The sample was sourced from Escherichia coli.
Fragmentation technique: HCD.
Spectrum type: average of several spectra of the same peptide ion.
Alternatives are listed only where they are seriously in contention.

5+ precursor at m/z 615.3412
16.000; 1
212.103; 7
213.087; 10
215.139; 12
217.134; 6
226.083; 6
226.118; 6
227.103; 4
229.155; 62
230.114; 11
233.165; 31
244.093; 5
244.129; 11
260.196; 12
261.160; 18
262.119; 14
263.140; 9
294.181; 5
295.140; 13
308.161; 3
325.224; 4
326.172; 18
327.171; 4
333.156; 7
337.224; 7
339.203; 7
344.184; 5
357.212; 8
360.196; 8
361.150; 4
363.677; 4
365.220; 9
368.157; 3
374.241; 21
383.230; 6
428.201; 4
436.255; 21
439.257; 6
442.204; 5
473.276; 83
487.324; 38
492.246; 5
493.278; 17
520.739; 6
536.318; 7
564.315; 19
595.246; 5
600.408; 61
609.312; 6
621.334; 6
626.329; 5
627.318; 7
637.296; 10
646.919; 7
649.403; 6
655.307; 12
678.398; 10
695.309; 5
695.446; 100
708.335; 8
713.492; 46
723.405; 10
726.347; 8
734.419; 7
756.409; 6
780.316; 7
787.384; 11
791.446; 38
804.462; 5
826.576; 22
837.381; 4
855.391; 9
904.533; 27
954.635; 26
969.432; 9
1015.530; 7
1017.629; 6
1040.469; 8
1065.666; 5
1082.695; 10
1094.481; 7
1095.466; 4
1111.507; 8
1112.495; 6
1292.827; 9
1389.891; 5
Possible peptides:
* IFSGSYAENAAFNPTLPPLQGALILLNLK	very high, 99%
Modified residues: none
Chemical formula: C144H226N34O40
Theoretical neutral mass: 3071.6696 Da
Matched intensity: 56%
Cleavages seen: 18 of 28
From protein: Cytidine deaminase (cdd, P0ABF6)
Position in protein: 222-250
Species: Escherichia coli
Peak labels: y2 260.196, y3 374.241, y4 487.324, y5 600.408, y6 713.492, y7 826.576, y9 954.635, y10 1082.695, y12 1292.827, y12^2+ 646.919, y13 1389.891, y13^2+ 695.446, b2 261.160, b5 492.246, b6 655.307, b7 726.347, b8 855.391, b9 969.432, b10 1040.469, b11 1111.507, y3-17 357.212, y10-17 1065.666, b6-18 637.296, b7-18 708.335, b8-18 837.381, b11-17 1094.481, a2 233.165, a6 627.318, internal NP 212.103, internal TL 215.139, internal EN-18 226.083, internal EN 244.093, internal FN 262.119, internal AFN 333.156, internal PLQ 339.203, internal PPLQ 436.255, internal PPLQG 493.278, internal PPLQGA 564.315, b11 iso1 1112.495